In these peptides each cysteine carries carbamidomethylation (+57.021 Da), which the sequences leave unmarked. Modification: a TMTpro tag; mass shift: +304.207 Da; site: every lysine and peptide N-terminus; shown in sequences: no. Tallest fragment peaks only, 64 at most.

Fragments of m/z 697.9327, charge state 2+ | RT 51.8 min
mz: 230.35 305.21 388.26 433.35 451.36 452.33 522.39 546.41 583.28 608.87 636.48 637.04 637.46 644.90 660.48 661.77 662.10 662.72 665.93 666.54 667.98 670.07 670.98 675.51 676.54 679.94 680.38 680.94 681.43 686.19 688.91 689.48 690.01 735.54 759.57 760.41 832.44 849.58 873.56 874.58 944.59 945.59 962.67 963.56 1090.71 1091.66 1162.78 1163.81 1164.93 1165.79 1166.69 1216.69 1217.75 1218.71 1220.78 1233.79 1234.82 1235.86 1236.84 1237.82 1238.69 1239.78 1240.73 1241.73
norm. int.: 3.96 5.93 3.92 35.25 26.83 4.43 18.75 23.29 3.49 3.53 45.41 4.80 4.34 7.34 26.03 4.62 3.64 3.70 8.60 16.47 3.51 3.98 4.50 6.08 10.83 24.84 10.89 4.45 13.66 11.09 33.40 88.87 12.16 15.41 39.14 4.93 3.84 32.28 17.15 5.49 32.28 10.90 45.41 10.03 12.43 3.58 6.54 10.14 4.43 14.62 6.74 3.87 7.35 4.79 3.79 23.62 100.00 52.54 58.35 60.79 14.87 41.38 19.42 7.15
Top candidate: QLNVNAK
Estimated confidence: 0.85
PTMs: only the fixed ones
Theoretical neutral mass: 1393.8538 Da
Precursor error: -2.1 ppm
Neutral mass: 1393.851 Da
Residues whose order the peaks leave open: none
Fragment matches:
- b1, 433.35
- y1, 451.36
- y1 isotope, 452.33
- y2, 522.39
- b2, 546.41
- y3, 636.48
- b3, 660.48
- precursor-H2O^2+, 688.91
- y4, 735.54
- b4, 759.57
- b4 isotope, 760.41
- y5, 849.58
- b5, 873.56
- b5 isotope, 874.58
- b6, 944.59
- y6, 962.67
- y6 isotope, 963.56

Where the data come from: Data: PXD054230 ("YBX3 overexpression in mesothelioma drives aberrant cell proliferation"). The sample is from Homo sapiens. Recorded for this sample: material: cultured cells; extract: OOPS interface (RNA-bound proteins); mixed conditions: mesothelioma patient-derived cell lines 7T, 8T, 13T and healthy primary control cells. Proteins were cut into peptides with trypsin. Spectra were acquired by CID fragmentation; the instrument was Orbitrap Fusion Lumos. The fragment scans are low resolution (about ±0.5 m/z).